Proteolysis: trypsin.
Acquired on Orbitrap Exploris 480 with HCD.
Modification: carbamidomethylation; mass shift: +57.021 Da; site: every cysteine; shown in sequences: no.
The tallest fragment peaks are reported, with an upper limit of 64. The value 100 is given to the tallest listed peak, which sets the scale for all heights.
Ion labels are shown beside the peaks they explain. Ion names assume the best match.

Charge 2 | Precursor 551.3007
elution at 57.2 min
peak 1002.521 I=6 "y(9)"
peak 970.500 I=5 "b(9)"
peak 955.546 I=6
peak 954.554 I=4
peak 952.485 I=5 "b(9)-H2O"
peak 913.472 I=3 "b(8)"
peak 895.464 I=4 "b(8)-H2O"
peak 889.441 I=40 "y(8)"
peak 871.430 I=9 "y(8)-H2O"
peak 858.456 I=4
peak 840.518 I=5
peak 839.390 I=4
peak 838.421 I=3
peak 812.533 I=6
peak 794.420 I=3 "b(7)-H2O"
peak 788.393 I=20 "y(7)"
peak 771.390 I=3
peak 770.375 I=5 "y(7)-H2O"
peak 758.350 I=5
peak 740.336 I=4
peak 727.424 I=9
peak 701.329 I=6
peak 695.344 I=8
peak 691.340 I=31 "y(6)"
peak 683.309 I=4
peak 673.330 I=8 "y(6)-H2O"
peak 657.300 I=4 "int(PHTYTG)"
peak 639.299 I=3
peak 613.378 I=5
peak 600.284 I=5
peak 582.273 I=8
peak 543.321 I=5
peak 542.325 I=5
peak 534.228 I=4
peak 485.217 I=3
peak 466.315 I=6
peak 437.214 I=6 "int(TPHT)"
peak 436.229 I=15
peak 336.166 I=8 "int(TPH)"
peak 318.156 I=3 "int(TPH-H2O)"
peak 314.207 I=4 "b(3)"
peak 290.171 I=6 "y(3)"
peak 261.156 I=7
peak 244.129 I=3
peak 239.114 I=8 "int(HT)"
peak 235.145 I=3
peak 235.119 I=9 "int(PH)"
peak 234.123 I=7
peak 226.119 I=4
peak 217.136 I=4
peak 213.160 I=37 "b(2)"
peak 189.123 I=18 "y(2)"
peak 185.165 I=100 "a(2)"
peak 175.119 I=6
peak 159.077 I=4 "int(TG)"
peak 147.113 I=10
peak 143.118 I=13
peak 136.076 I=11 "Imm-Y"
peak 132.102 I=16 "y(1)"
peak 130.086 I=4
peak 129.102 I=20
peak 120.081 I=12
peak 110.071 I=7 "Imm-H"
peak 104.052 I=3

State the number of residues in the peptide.
10 amino acid residues.

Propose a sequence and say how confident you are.
* VITPHTYTGI: 0.99